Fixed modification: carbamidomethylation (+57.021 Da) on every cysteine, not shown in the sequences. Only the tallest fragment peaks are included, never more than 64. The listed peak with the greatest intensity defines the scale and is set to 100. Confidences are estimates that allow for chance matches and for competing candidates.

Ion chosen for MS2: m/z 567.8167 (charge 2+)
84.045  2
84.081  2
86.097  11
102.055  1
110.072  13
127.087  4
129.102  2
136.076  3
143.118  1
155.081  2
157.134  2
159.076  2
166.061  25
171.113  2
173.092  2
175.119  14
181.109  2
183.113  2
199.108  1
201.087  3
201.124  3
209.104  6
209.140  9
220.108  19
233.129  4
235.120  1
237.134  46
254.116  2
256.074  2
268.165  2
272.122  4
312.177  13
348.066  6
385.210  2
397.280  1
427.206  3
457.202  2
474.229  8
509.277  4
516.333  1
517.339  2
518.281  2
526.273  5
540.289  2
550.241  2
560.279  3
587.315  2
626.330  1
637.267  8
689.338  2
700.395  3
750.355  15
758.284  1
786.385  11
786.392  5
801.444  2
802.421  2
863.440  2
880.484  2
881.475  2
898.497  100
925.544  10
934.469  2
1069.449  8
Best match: VHPTLIPSDR
Certainty: 99%
Theoretical neutral mass: 1133.6193 Da | Precursor error: -0.4 ppm | Bond coverage: 7 of 9 | From protein: Homoserine dehydrogenase (hom, P29365) | Location: 261-270 | Stretches of unproven order: P7-D9
Fragment ions: 175.119: y1; 474.229: y4; 587.315: y5; 700.395: y6; 801.444: y7; 898.497: y8; 518.281: y9^2; 237.134: b2; 457.202: y4-17; 880.484: y8-18; 881.475: y8-17; 509.277: y9-18^2; 209.140: a2; 171.113: internal PT-28; 199.108: internal PT; 235.120: internal HP; 86.097: imm(L/I); 110.072: imm(H)

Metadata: The sample was taken from Pseudomonas aeruginosa BWHPSA046. Experimental condition: strain: PAO1; material: total cell lysate; extract: streptavidin enrichment of desthiobiotin-clicked proteins. Digest: trypsin. The instrument used was Q Exactive Plus. The software merged each recognised isotope cluster into one peak at charge 1.